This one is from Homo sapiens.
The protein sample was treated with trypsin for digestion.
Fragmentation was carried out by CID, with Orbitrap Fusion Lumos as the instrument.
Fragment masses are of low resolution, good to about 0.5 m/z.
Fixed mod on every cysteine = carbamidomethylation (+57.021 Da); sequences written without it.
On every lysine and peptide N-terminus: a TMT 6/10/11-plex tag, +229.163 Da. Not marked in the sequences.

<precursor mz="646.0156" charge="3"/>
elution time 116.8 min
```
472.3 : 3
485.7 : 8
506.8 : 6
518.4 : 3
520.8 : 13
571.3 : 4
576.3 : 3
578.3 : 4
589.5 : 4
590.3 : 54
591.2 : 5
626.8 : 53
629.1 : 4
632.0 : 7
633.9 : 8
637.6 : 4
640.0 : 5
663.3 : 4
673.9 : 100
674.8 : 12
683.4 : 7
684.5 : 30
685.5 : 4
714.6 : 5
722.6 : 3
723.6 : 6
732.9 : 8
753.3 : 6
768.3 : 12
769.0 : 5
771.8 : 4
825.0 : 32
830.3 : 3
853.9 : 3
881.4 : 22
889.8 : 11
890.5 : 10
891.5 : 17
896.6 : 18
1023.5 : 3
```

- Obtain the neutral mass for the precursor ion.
  1935.025 Da [(m/z − 1.00728) × 3].

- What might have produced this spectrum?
  NMDYMRPDIVALLR, 0.99

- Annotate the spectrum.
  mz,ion
673.9,y11^2
590.3,b3
626.8,b8^2
825.0,b12^2
684.5,y6
881.4,b13^2
896.6,y8
520.8,b6^2
768.3,b11^2
732.9,b10^2
683.4,b9^2
753.3,b4
591.2,b3 13C
571.3,y5
685.5,y6 13C
1023.5,b6-17
472.3,y4

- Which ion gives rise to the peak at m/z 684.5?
  m/z 684.5 = y6; the last 6 residues (IVALLR), charge 1+.

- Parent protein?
  Unconventional myosin-IXb (MYO9B, Q13459), residues 651 to 664.

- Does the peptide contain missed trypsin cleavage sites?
  None present.

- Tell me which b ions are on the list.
  b3, b4, b6, b8, b9, b10, b11, b12 and b13.